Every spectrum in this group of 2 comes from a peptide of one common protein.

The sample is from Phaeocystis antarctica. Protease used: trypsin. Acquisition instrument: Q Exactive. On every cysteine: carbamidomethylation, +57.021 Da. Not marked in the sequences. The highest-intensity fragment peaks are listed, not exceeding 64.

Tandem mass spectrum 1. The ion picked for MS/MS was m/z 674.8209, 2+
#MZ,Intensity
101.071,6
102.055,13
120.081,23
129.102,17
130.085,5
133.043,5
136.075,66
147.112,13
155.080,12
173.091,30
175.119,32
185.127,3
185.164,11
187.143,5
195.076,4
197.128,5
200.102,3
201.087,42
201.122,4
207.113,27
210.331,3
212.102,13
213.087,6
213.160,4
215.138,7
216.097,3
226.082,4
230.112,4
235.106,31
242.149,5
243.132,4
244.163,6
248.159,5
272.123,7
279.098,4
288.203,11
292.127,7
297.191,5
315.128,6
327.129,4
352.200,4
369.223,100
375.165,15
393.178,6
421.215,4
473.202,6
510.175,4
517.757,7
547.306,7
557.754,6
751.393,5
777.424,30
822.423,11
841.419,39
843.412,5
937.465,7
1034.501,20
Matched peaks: 147.112 -> y1 +K, 248.159 -> y2 +T, 547.306 -> y5 +GEL, 751.393 -> y7 +GF, 822.423 -> y8 +A, 937.465 -> y9 +D, 1034.501 -> y10 +P, 517.757 -> y10++, 201.087 -> b2 +AE, 315.128 -> b3 +N, 129.102 -> y1-H2O, 130.085 -> y1-NH3, 510.175 -> b5-NH3, 173.091 -> a2, 327.129 -> int NPD, 102.055 -> immonium E, 120.081 -> immonium F
Peptide: AENPDAGFGELTK
Confidence: 0.99

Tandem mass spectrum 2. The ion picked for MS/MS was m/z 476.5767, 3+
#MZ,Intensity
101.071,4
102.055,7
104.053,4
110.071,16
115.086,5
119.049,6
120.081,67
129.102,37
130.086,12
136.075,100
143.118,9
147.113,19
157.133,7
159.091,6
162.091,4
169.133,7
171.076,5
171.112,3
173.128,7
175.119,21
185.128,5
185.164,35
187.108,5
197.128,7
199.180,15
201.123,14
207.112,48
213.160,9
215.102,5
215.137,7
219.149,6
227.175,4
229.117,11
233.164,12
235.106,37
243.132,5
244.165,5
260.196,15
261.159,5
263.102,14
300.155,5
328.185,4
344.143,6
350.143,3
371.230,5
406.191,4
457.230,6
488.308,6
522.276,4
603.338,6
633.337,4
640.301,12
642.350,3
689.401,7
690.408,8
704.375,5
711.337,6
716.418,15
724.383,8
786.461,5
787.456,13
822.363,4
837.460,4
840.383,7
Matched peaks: 147.113 -> y1 +K, 406.191 -> y4 +DSG, 640.301 -> y6 +PH, 711.337 -> y7 +A, 840.383 -> y8 +E, 213.160 -> b2 +LV, 328.185 -> b3 +D, 129.102 -> y1-H2O, 130.086 -> y1-NH3, 187.108 -> y2-NH3, 822.363 -> y8-H2O, 185.164 -> a2, 350.143 -> int PHD, 102.055 -> immonium E, 110.071 -> immonium H, 120.081 -> immonium F
Peptide: LVDFLEAPHDSGK
Confidence: 0.99

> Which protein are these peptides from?
HMG box domain-containing protein (PANT1444_LOCUS9075, A0A7S0EI77).

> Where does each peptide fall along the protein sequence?
LVDFLEAPHDSGK (148-160), AENPDAGFGELTK (217-229).

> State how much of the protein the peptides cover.
The protein has 304 residues and they cover 26 of them (9%).